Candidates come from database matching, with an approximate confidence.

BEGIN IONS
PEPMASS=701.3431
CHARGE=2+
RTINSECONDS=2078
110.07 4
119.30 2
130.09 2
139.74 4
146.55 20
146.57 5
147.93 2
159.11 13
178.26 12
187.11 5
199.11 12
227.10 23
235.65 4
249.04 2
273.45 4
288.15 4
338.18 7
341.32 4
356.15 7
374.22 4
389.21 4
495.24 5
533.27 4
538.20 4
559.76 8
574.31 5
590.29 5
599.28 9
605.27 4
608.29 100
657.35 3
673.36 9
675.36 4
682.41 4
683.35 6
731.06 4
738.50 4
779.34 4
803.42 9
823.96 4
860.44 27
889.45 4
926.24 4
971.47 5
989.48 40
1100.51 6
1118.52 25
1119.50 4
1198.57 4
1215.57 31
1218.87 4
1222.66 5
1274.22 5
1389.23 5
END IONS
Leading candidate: SVPEEGGATHVYR
Confidence: near certain
Other candidates: nothing close
Error: +2.3 ppm
Intensity explained: 69%
Cleavages seen: 8 of 12
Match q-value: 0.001
From protein: A-kinase-interacting protein 1 (AKIP1, Q9NQ31)
Location: 106-118
Precursor neutral mass: 1400.672 Da
Residues the ladder does not order: S1-V2, G7-A8, H10-V11, Y12-R13
Annotated peaks: [(110.07, "imm. H"), (159.11, "a2"), (187.11, "b2"), (199.11, "internal PE-CO"), (227.10, "internal PE"), (338.18, "y2"), (356.15, "internal PEE"), (495.24, "y9++"), (559.76, "y10++"), (574.31, "y4"), (599.28, "y11-H2O++"), (608.29, "y11++"), (657.35, "y5-H2O"), (675.36, "y5"), (803.42, "y7"), (860.44, "y8"), (971.47, "y9-H2O"), (989.48, "y9"), (1100.51, "y10-H2O"), (1118.52, "y10"), (1198.57, "y11-NH3"), (1215.57, "y11")]

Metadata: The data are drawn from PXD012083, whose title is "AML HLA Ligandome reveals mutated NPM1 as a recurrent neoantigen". The sample analysed here came from Homo sapiens. Cell lysis, HLA class I capture with W6/32 or HLA-DR capture with L243 on Protein A Sepharose, acetic acid elution, MWCO filtration, C18 StageTip desalting; nanoLC-MS/MS on in-house C18 columns, Orbitrap Elite (patients) or Fusion Lumos (cell lines). Sample conditions: clinical group: acute myeloid leukemia; extract: HLA-bound peptides (immunoprecipitation). No protease digestion was performed before the peptides were measured. Ion dissociation was performed by HCD.